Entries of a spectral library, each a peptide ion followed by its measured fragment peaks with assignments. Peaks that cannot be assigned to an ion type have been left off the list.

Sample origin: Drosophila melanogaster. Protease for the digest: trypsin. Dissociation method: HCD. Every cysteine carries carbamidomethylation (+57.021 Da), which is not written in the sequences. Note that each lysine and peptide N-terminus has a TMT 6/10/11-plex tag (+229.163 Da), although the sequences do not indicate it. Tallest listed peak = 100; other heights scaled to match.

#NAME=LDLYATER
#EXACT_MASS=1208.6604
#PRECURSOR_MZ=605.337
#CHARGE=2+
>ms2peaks
175.12   100 "y1"; 230.17   72 "whole tag"; 458.28   70 "b2"; 136.08   58 "imm. Y"
734.43   52 "b4"; 752.39   50 "y6"; 571.37   49 "b3"; 158.09   26 "y1-NH3"
805.47   24 "b5"; 867.42   19 "y7"; 706.44   16 "a4"; 207.11   16 "internal-YA-CO"
343.26   13 "b1"; 112.09   11 "imm. R-NH3"; 304.16   10 "y2"; 315.26   10 "a1"
906.52   8 "b6"; 388.18   8 "y3-NH3"; 287.14   8 "y2-NH3"; 229.12   8 "internal-DL"
476.25   8 "y4"; 888.51   7 "b6-H2O"; 392.18   7 "internal-DLY"; 543.37   7 "a3"
622.28   7 "y5-NH3"; 459.22   6 "y4-NH3"; 235.11   6 "internal-YA"; 639.31   5 "y5"
249.16   5 "internal-LY-CO"; 277.15   5 "internal-LY"
$$$$
Match probability: 0.99

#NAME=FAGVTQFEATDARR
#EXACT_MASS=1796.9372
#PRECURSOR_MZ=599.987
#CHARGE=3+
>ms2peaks
505.30   100 "b3"; 120.08   84 "imm. F"; 604.37   81 "b4"; 175.12   70 "y1"
201.63   53 "y3++"; 705.42   36 "b5"; 576.37   33 "a4"; 230.17   33 "whole tag"
833.47   31 "b6"; 687.40   25 "b5-H2O"; 672.34   22 "y6-NH3"; 448.28   21 "b2"
402.26   20 "y3"; 377.24   19 "b1"; 385.23   18 "y3-NH3"; 345.19   16 "y6++"
230.11   15 "internal-TQ"; 801.39   15 "y7-NH3"; 112.09   14 "imm. R-NH3"; 948.46   13 "y8-NH3"
349.24   10 "a1"; 815.46   10 "b6-H2O"; 500.26   10 "y4-NH3"; 711.36   8 "y13++"
1177.56   8 "y10-NH3"; 805.48   7 "a6"; 689.37   7 "y6"; 158.09   6 "y1-NH3"
277.12   6 "internal-FE"; 818.41   6 "y7"; 671.36   6 "y6-H2O"; 677.42   6 "a5"
483.25   6 "y8++"; 800.40   5 "y7-H2O"; 212.10   5 "internal-TQ-H2O"; 249.12   5 "internal-FE-CO"
1076.51   5 "y9-NH3"; 276.13   5 "internal-QF"; 420.28   4 "a2"; 947.47   4 "y8-H2O"
$$$$
Match probability: 0.99

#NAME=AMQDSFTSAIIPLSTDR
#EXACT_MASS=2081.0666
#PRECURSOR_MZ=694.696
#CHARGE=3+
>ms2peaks
120.08   100 "imm. F"; 688.36   68 "y6"; 762.37   51 "b5"; 675.34   47 "b4"
175.12   36 "y1"; 744.36   26 "b5-H2O"; 432.25   21 "b2"; 801.45   20 "y7"
183.15   19 "internal-IP-CO"; 560.31   16 "b3"; 909.44   15 "b6"; 478.23   14 "y4"
914.53   13 "y8"; 211.14   11 "internal-IP"; 591.31   9 "y5"; 230.17   9 "whole tag"
1079.51   9 "b8-H2O"; 881.44   8 "a6"; 301.21   8 "b1"; 1169.56   7 "b9 isotope"
1072.60   7 "y10"; 671.34   6 "y6-NH3"; 1168.56   6 "b9"; 273.12   6 "y2-NH3"
1097.52   5 "b8"; 986.57   5 "y9 isotope"; 734.37   4 "a5"; 158.09   4 "y1-NH3"
461.20   4 "y4-NH3"; 985.57   4 "y9"; 670.35   4 "y6-H2O"; 514.25   4 "internal-PLSTD"
1150.54   4 "b9-H2O"; 298.18   4 "internal-PLS"; 344.69   4 "y6++"; 992.47   4 "b7-H2O"
374.17   4 "y3-NH3"; 1010.48   3 "b7"; 290.15   3 "y2"
$$$$
Match probability: 0.99

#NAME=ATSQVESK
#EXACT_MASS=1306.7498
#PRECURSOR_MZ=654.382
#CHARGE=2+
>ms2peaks
230.17   100 "whole tag"; 617.35   46 "b4"; 463.31   43 "y2"; 592.35   33 "y3"
845.46   33 "b6"; 301.21   31 "b1"; 716.42   28 "b5"; 1007.56   24 "y7"
691.42   24 "y4"; 273.21   24 "a1"; 906.51   20 "y6"; 402.26   19 "b2"
376.28   18 "y1"; 489.29   17 "b3"; 589.35   17 "a4"; 645.38   14 "precursor-H2O++"
932.49   14 "b7"; 688.42   10 "a5"; 819.48   10 "y5"; 374.26   9 "a2"
599.34   8 "b4-H2O"; 461.29   6 "a3"; 817.47   6 "a6"; 802.45   5 "y5-NH3"
216.10   4 "internal-SQ"; 645.87   4 "precursor-NH3++"; 471.28   4 "b3-H2O"; 574.34   4 "y3-H2O"
989.55   3 "y7-H2O"; 904.50   3 "a7"; 801.47   3 "y5-H2O"; 445.30   3 "y2-H2O"
317.15   2 "internal-TSQ"; 416.21   2 "internal-TSQV"; 384.25   2 "b2-H2O"
$$$$
Match probability: 0.99